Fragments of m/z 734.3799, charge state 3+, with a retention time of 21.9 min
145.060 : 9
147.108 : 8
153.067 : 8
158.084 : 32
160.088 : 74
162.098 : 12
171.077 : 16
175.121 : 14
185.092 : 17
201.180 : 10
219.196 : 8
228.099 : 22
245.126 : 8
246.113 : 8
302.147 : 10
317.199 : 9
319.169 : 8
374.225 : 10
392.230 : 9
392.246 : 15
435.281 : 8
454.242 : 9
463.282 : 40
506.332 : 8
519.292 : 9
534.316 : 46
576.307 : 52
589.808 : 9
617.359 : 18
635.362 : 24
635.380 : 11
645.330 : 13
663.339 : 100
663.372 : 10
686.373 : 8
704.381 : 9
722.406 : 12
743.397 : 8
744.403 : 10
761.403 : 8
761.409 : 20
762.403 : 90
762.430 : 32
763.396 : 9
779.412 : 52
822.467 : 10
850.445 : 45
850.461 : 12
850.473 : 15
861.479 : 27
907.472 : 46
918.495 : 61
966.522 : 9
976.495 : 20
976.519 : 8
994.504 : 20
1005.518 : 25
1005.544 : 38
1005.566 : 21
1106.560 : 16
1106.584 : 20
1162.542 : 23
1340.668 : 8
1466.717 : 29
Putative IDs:
* (+304.21)-SAATSGAGSTTSGVVSGSLGSR: 99%
Modifications: an iTRAQ 8-plex tag on the N-terminus | Calculated mass: 2200.1238 Da | Backbone bonds with an ion: 19 of 21 | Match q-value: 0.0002 | Protein: E3 ubiquitin-protein ligase HUWE1 (Huwe1, Q7TMY8) | Protein's organism: Mus musculus | Precursor neutral mass: 2200.118 Da
Peak annotations:
- 663.339: y7
- 762.403: y8
- 160.088: y3(2+)
- 918.495: y10
- 779.412: b6
- 576.307: y6
- 534.316: b3
- 907.472: b8
- 463.282: b2
- 1005.544: y11
- 861.479: y9
- 635.362: b4
- 1106.584: y12
- 976.495: b9-H2O
- 994.504: b9
- 761.409: b6-H2O
- 617.359: b4-H2O
- 392.246: b1
- 175.121: y1
- 645.330: y7-H2O
- 850.461: b7
- 722.406: b5
- 302.147: y3-NH3
- 744.403: y8-H2O
- 519.292: y5
- 145.060: int SG
- 704.381: b5-H2O
- 506.332: a3
- 319.169: y3
- 1340.668: b13
- 245.126: y2-NH3
- 435.281: a2

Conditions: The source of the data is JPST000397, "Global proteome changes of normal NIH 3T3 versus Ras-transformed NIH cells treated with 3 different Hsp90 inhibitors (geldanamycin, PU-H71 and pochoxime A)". The sample is from Mus musculus. Experimental condition: material: cultured fibroblast cells; time: 24 h treatment; medium: DMEM with 10% fetal bovine serum; mixed in run: normal NIH-3T3 and Ras-transformed NIH-3T3 cells treated with vehicle (DMSO), geldanamycin, PU-H71 or pochoxime A. Proteins were subjected to digestion with trypsin. Instrument | TripleTOF 5600.